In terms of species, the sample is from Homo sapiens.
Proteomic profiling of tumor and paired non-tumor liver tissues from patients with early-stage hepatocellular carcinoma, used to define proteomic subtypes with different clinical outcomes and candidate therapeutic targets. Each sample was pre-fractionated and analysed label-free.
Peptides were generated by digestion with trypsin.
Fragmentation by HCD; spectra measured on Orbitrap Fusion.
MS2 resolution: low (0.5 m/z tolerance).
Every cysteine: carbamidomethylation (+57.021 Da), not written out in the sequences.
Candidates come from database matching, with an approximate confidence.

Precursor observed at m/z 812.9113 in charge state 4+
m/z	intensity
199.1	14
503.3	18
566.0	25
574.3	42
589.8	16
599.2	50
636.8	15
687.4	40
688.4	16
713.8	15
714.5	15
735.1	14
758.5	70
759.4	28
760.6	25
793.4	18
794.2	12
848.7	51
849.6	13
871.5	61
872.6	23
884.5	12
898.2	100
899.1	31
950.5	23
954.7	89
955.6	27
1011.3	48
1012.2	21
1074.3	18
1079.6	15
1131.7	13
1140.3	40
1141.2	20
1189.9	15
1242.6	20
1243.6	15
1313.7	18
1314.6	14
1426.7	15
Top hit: ADSDPHGPHTCGHVLNVIIGSNVLALAEAQR (probable)
PTMs: only the fixed ones; Molecular formula: C138H222N44O45S; Precursor error: +0.1 ppm; Intensity explained: 70%; Protein match: Glycerate kinase (GLYCTK, Q8IVS8); Precursor neutral mass: 3247.616 Da
Ions assigned:
mz,ion
503.3,y4
566.0,b16^3+
574.3,y5
599.2,b17^3+
636.8,b18^3+
687.4,y6
688.4,y6 isotope
735.1,b14^2+
758.5,y7
759.4,y7 isotope
793.4,b23^3+
848.7,b16^2+
871.5,y8
872.6,y8 isotope
898.2,b17^2+
954.7,b18^2+
1011.3,b19^2+
1074.3,b21-18^2+
1140.3,b22^2+
1189.9,b23^2+
1313.7,y25^2+